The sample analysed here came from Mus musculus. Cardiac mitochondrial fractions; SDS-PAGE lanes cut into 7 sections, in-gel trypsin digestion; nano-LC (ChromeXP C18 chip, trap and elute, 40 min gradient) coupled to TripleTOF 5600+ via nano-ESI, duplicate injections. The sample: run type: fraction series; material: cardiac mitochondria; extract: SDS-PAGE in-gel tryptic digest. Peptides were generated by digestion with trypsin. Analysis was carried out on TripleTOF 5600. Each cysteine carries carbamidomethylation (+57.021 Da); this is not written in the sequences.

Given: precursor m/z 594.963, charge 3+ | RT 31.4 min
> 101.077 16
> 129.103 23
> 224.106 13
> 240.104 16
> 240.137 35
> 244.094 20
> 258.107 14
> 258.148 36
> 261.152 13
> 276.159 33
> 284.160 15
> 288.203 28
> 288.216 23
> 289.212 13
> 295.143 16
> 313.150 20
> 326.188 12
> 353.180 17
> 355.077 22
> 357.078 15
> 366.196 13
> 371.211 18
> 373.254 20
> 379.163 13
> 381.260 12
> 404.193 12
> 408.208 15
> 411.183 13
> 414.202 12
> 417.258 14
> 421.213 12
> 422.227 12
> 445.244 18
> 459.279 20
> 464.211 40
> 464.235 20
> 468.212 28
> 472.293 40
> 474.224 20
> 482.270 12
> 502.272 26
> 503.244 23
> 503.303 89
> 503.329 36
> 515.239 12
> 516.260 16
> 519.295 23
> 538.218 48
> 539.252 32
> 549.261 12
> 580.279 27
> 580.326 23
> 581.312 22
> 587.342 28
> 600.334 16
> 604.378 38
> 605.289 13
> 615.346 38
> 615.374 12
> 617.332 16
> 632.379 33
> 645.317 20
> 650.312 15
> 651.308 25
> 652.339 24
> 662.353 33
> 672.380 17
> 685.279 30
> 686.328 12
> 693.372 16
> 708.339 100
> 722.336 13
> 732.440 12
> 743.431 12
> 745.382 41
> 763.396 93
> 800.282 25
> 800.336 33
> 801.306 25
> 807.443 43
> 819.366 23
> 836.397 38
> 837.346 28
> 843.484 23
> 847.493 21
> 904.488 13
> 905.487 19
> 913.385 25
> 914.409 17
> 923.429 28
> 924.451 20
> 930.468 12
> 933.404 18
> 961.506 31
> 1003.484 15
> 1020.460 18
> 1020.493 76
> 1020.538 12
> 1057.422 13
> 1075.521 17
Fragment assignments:
y2 276.159
y4 464.211
y6 708.339
y7 836.397
y8 923.429
y9 1020.493
b3 421.213
b4 549.261
b5 662.353
b6 763.396
b9 1075.521
y1-H2O 129.103
y2-H2O 258.148
y7-NH3 819.366
b5-NH3 645.317
b6-H2O 745.382
b8-NH3 930.468
int. PSQ 313.150
Top hit: YKEQLTPSQLMGMEK
Posterior probability: 0.99
Other candidates: none found
Elemental formula: C77H127N19O25S2 | Backbone bonds with an ion: 9 of 14 | Protein: Transcription factor A, mitochondrial (Tfam, P40630) | Position in protein: 116-130 | Taxon: Mus musculus | Neutral mass: 1781.867 Da